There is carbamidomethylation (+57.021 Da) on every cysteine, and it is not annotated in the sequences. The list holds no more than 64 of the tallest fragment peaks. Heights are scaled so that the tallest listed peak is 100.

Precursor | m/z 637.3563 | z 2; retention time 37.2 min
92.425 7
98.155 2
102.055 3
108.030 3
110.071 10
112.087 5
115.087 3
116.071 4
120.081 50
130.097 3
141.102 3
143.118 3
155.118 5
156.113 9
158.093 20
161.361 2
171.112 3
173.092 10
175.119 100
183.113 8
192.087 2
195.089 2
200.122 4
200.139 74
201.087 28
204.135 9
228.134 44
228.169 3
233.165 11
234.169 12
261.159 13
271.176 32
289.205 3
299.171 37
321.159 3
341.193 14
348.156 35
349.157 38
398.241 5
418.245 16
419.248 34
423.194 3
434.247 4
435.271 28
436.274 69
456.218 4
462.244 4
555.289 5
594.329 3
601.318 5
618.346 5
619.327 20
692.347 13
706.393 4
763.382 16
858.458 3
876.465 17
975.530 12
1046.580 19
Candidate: NIAVIAHVDHGK - firm
PTMs: none; Theoretical neutral mass: 1272.6939 Da; Error: +3.3 ppm; Intensity explained: 35%; Bond coverage: 9 of 11; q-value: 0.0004; Protein: Large ribosomal subunit assembly factor BipA (bipA, O25225); Position in protein: 6-17
Marked peaks:
92.425 7 ?
98.155 2 ?
102.055 3 ?
108.030 3 ?
110.071 10 imm. H
112.087 5 ?
115.087 3 ?
116.071 4 ?
120.081 50 ?
130.097 3 ?
141.102 3 ?
143.118 3 ?
155.118 5 ?
156.113 9 ?
158.093 20 ?
161.361 2 ?
171.112 3 ?
173.092 10 ?
175.119 100 ?
183.113 8 ?
192.087 2 ?
195.089 2 ?
200.122 4 ?
200.139 74 a2
201.087 28 ?
204.135 9 y2
228.134 44 b2
228.169 3 ?
233.165 11 ?
234.169 12 ?
261.159 13 ?
271.176 32 a3
289.205 3 ?
299.171 37 b3
321.159 3 ?
341.193 14 y3
348.156 35 ?
349.157 38 ?
398.241 5 b4
418.245 16 ?
419.248 34 ?
423.194 3 ?
434.247 4 ?
435.271 28 ?
436.274 69 ?
456.218 4 y4
462.244 4 ?
555.289 5 y5
594.329 3 ?
601.318 5 ?
618.346 5 ?
619.327 20 ?
692.347 13 y6
706.393 4 ?
763.382 16 y7
858.458 3 y8-H2O
876.465 17 y8
975.530 12 y9
1046.580 19 y10

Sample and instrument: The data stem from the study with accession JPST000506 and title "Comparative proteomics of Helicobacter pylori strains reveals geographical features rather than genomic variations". Conditions of this sample: organism: Helicobacter pylori. The protein sample was treated with trypsin for digestion.